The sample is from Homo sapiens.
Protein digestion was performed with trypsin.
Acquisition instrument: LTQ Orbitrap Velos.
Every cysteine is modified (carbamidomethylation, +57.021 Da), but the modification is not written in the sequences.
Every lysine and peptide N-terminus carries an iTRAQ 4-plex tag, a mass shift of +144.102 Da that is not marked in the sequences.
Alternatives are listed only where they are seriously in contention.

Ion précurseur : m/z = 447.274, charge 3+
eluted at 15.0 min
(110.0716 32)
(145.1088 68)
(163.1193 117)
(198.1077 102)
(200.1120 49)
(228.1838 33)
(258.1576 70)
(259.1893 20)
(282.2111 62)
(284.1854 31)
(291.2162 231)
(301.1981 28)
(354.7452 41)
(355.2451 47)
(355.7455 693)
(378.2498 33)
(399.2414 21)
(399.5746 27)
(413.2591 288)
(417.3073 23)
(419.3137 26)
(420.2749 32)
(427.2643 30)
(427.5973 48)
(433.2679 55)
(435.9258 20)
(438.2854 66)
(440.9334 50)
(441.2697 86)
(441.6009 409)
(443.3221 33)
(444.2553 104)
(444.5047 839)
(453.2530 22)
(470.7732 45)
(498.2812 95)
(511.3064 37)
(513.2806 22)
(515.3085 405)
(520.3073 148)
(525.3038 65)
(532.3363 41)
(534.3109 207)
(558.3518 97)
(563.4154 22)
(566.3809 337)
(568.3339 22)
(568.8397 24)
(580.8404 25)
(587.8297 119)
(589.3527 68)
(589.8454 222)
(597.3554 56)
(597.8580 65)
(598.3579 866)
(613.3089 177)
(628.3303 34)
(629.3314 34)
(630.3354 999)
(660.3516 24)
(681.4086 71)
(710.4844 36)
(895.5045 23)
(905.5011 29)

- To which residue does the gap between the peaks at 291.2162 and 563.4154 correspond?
  Taking the difference yields 272.1992, in agreement with lysine (K) with an iTRAQ 4-plex tag, residue mass 272.1970.

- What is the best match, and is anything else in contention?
  RVDDFKK (high, 99%)

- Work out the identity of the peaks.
  630.3354: b4, 355.7455: y3^2+, 441.6009: precursor-NH3^3+, 515.3085: b3, 413.2591: y4^2+, 291.2162: y1, 613.3089: b4-NH3, 520.3073: y6^2+, 498.2812: b3-NH3, 441.2697: precursor-H2O^3+, 258.1576: b3^2+, 145.1088: cleaved tag, 525.3038: b6^2+, 282.2111: y2^2+, 470.7732: y5^2+, 511.3064: y6-H2O^2+, 710.4844: y3, 420.2749: internal-FK, 563.4154: y2